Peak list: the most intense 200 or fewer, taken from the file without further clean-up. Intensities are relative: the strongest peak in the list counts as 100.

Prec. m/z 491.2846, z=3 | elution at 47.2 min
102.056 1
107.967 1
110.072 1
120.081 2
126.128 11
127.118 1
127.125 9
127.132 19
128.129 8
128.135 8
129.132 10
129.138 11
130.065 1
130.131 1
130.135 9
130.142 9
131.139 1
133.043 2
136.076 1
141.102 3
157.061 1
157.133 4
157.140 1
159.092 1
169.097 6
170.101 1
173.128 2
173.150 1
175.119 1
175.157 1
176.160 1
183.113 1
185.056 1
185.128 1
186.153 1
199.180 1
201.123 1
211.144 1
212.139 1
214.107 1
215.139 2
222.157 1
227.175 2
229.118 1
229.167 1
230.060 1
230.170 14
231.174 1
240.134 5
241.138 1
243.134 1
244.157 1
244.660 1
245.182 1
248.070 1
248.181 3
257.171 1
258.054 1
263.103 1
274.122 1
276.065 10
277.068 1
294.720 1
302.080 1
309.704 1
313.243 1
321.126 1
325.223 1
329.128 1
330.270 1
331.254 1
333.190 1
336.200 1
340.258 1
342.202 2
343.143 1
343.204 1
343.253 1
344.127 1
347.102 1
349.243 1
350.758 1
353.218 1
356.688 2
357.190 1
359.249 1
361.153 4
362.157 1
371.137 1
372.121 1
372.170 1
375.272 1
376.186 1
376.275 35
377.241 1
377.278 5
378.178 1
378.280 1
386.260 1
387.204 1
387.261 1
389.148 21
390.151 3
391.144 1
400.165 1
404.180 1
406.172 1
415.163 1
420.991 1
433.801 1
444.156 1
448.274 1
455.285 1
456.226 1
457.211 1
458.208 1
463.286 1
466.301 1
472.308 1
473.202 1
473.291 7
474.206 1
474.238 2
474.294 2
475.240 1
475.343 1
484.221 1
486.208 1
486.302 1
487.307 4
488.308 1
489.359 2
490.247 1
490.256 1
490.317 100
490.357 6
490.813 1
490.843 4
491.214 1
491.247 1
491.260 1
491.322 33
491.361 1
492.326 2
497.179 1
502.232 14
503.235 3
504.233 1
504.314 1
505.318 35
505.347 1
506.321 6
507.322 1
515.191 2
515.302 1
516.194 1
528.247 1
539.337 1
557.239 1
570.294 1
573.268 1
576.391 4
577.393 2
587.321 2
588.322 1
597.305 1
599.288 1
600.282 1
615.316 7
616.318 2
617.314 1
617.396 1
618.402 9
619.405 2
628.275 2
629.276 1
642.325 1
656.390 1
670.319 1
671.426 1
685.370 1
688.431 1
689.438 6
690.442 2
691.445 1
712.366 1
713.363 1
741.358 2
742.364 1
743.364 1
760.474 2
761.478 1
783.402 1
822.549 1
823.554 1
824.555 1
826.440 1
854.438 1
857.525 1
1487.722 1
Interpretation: C(cam)DILIPAAIEK(tmt)
Estimated probability: 99%
Molecular formula: C63[13C]4H115N14[15N]O19S
Calculated monoisotopic mass: 1470.8319 Da
Explained intensity: 59%
Bond coverage: 9 of 10
Residues the ladder does not order: C1-D2
Peaks accounted for: 376.28 y1, 505.32 y2, 389.15 b3, 127.13 reporter, 502.23 b4, 230.17 tag ion, 129.14 reporter, 126.13 reporter, 129.13 reporter, 276.07 b2, 618.40 y3, 130.14 reporter, 130.14 reporter, 127.13 reporter, 128.13 reporter, 128.14 reporter, 615.32 b5, 506.32 y2 isotope, 169.10 internal PA, 689.44 y4, 240.13 internal PAA, 377.28 y1 isotope, 157.13 internal AI-CO, 487.31 y2-H2O, 361.15 a3, 141.10 internal PA-CO, 503.24 b4 isotope, 390.15 b3 isotope, 474.24 a4, 133.04 a1, 587.32 a5, 619.41 y3 isotope, 616.32 b5 isotope, 215.14 internal IE-CO, 342.20 internal DIL, 760.47 y5, 227.18 internal IL, 690.44 y4 isotope, 244.16 y2-H2O++, 231.17 tag ion isotope, 185.13 internal AI, 199.18 internal IL-CO, 229.12 internal DI, 243.13 internal IE, 201.12 internal DI-CO, 353.22 internal IPAA, 488.31 y2-H2O isotope, 102.06 Imm-E, 783.40 b7, 359.25 y1-NH3, 455.29 internal DILI, 588.32 a5 isotope, 857.53 y6, 241.14 internal PAA isotope, 507.32 y2 2nd isotope, 484.22 b4-H2O, 131.14 reporter, 309.70 y3++, 211.14 internal IP, 761.48 y5 isotope, 277.07 b2 isotope, 170.10 internal PA isotope, 248.07 a2, 671.43 y4-H2O, 371.14 b3-H2O, 854.44 b8, 258.05 b2-H2O, 712.37 b6, 362.16 a3 isotope, 475.24 a4 isotope, 244.66 y2-H2O++ isotope, 343.20 internal DIL isotope, 130.13 reporter, 378.28 y1 2nd isotope, 597.31 b5-H2O, 340.26 internal ILI, 691.45 y4 2nd isotope, 127.12 reporter

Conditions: The sample material stems from Eriocheir sinensis. Conditions of this sample: material: androgenic gland. Digestion of the proteins employed trypsin. Spectra were recorded on Q Exactive HF using HCD fragmentation.